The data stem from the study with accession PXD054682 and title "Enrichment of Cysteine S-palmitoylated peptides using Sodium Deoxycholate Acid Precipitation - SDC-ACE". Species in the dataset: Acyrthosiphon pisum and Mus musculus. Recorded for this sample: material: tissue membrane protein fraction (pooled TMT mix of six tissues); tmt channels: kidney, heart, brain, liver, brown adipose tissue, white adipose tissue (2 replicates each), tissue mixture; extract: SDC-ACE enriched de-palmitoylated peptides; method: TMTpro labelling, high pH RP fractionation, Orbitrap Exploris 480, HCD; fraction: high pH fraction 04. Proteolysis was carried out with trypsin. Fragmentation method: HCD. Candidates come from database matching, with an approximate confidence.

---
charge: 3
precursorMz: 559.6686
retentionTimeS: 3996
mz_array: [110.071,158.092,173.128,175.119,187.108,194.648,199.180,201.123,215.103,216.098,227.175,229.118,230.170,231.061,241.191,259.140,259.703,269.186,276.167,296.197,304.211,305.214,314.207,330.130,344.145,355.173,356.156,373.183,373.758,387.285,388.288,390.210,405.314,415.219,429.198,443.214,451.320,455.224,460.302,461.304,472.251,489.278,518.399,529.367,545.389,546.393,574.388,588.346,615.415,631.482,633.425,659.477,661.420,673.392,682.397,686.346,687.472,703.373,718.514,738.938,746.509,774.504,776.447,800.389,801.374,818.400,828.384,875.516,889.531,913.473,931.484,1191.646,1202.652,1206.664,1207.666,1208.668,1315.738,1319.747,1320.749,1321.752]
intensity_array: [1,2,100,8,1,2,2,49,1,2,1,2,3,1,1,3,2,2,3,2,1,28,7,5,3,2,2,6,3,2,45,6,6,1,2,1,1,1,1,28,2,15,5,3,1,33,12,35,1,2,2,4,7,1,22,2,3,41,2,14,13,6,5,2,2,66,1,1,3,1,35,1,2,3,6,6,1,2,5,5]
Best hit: SILK(+304.21)IDDVVNTR, probability 99%
Modifications: a TMTpro tag on K4; Calculated mass: 1675.9793 Da; Precursor error: +2.8 ppm; Explained intensity: 77%; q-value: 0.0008; Organism: Mus musculus; Order taken from the database: S1-I2
Peak identities: 175.12 -> y1, 276.17 -> y2, 390.21 -> y3, 489.28 -> y4, 588.35 -> y5, 703.37 -> y6, 818.40 -> y7, 931.48 -> y8, 682.40 -> y9 2+, 738.94 -> y10 2+, 201.12 -> b2, 314.21 -> b3, 746.51 -> b4, 373.76 -> b4 2+, 158.09 -> y1-NH3, 259.14 -> y2-NH3, 373.18 -> y3-NH3, 472.25 -> y4-NH3, 686.35 -> y6-NH3, 800.39 -> y7-H2O, 801.37 -> y7-NH3, 913.47 -> y8-H2O, 673.39 -> y9-H2O 2+, 296.20 -> b3-H2O, 173.13 -> a2, 718.51 -> a4, 187.11 -> DV-CO internal, 199.18 -> IL-CO internal, 215.10 -> DV internal, 216.10 -> NT internal, 227.18 -> IL internal, 229.12 -> ID internal, 231.06 -> DD internal, 330.13 -> DDV internal, 344.15 -> IDD internal, 429.20 -> DDVV internal, 443.21 -> IDDV internal, 518.40 -> LK(+304.21)-CO internal, 546.39 -> LK(+304.21) internal, 659.48 -> ILK(+304.21) internal, 661.42 -> K(+304.21)ID internal, 774.50 -> LK(+304.21)ID internal, 776.45 -> K(+304.21)IDD internal, 305.21 -> intact tag